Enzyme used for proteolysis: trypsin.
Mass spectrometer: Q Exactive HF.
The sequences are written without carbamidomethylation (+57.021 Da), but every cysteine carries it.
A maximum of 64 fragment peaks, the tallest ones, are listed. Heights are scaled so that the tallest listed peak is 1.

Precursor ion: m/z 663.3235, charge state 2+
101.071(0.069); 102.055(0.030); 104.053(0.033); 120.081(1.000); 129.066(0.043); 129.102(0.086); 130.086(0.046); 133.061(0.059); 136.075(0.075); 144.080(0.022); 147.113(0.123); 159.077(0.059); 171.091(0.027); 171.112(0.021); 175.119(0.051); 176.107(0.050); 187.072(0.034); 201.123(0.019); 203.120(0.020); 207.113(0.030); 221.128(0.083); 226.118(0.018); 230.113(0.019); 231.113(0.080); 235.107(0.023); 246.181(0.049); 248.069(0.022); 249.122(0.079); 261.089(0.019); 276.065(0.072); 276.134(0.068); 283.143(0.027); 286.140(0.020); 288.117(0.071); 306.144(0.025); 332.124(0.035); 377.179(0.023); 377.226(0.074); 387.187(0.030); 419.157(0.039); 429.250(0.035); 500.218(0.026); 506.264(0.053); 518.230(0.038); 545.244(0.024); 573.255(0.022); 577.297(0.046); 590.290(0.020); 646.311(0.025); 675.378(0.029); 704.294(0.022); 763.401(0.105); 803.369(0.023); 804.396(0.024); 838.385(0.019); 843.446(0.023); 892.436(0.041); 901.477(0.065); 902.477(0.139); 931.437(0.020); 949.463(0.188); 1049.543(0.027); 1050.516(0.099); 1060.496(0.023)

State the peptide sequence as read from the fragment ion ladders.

The precursor m/z of 663.3235 at charge 2+ translates to a neutral mass of 1324.632 Da.

y ions, from the C-terminus, starting at water plus a proton (19.018):
y1 147.113: +128.095 = K
y2 246.181: +99.068 = V
y3 377.226: +131.045 = M
y4 506.264: +129.038 = E
y5 577.297: +71.033 = A
y7 763.401: +186.104 = tentatively S + V, order unknown
y8 892.436: +129.035 = E
y10 1050.516: +158.080 = tentatively A + S, or G + T, order unknown
How far from the last y ion to MH+? 275.12 = tentatively F + Q, or K + M(+15.99), order unknown

Stepping through the b ions from the N-terminus, beginning from a proton (1.007):
b? 129.066: +128.059 = tentatively Q, or A + G, order unknown
b? 276.134: +147.068 = F
b? 377.179: +101.045 = T

b 377.179 plus y 892.436 differs from the neutral mass plus two protons by 57.03 = G

Together the steps give [128.059]FTGE[186.104]AEMVK, with each open stretch written as its mass.

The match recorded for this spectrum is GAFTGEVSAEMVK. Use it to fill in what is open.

- GA: calculated 128.059, observed 128.059
- VS: calculated 186.100, observed 186.104
Total: 1324.633 Da calculated, 1324.632 Da from the precursor.

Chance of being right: 99%
Ions assigned:
* 101.071 = a2
* 102.055 = Imm-E
* 104.053 = Imm-M
* 120.081 = Imm-F
* 129.066 = b2
* 129.102 = y1-H2O
* 130.086 = y1-NH3
* 147.113 = y1
* 159.077 = internal TG
* 187.072 = internal GE
* 203.120 = internal MV-CO
* 221.128 = internal FT-CO
* 231.113 = internal MV
* 246.181 = y2
* 249.122 = internal FT
* 261.089 = internal EM
* 276.134 = b3
* 286.140 = internal GEV
* 288.117 = internal TGE
* 306.144 = internal FTG
* 332.124 = internal AEM
* 377.179 = b4
* 377.226 = y3
* 387.187 = internal TGEV
* 419.157 = internal SAEM
* 506.264 = y4
* 577.297 = y5
* 590.290 = y11-H2O(2+)
* 763.401 = y7
* 892.436 = y8
* 1050.516 = y10